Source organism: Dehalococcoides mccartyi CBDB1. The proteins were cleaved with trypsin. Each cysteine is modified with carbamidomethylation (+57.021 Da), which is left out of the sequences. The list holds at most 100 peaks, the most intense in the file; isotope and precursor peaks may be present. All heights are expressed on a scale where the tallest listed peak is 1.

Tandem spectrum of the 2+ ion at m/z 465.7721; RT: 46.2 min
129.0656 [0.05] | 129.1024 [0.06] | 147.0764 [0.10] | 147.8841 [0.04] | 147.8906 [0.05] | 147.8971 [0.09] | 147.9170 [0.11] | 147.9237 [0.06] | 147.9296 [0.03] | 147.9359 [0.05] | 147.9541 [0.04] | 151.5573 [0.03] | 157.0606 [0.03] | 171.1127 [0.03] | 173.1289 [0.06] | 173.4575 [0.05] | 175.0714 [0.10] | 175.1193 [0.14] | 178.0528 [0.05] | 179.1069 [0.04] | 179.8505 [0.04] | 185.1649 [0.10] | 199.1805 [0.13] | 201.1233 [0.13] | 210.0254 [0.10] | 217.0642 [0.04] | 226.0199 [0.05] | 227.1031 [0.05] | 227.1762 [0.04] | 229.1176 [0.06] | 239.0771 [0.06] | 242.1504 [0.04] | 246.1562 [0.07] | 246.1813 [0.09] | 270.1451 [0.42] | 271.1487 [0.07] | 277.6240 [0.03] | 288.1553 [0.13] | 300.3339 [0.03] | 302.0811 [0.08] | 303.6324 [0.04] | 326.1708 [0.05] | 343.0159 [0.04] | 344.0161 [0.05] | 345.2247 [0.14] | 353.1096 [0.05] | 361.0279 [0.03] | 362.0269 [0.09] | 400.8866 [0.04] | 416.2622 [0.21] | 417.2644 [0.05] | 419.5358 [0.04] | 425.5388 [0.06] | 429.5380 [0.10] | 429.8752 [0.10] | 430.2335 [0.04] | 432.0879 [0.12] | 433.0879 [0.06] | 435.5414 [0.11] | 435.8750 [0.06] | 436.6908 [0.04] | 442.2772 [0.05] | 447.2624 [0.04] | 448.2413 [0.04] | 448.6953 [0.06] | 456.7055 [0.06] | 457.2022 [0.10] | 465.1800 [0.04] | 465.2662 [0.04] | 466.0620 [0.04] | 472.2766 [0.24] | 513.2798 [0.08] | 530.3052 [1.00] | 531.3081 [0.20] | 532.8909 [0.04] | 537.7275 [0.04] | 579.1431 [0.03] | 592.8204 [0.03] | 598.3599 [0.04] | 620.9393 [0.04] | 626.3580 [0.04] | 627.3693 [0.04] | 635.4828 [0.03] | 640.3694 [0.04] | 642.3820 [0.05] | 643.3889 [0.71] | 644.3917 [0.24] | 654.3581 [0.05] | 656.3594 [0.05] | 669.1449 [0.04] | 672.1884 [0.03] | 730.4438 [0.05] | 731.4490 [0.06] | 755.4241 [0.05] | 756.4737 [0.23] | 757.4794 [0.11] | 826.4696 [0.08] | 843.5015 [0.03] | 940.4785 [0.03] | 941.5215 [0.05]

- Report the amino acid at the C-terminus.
  Arginine, R.

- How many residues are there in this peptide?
  It has 9 residues.

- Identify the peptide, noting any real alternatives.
  SSLLNAVAR [0.99]

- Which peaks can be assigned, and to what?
  y5: 530.3052
y6: 643.3889
b3-H2O: 270.1451
y6 M+1: 644.3917
y7: 756.4737
y4: 416.2622
y5 M+1: 531.3081
y3: 345.2247
y1: 175.1193
int SL: 201.1233
b3: 288.1553
int LL-CO: 199.1805
y7 M+1: 757.4794
b2: 175.0714
a2: 147.0764
y5-NH3: 513.2798
b3-H2O M+1: 271.1487
y2: 246.1562
int SL-CO: 173.1289
y4 M+1: 417.2644
y6-NH3: 626.3580
int LL: 227.1762
int AVA: 242.1504
y8: 843.5015
int AV: 171.1127
b2-H2O: 157.0606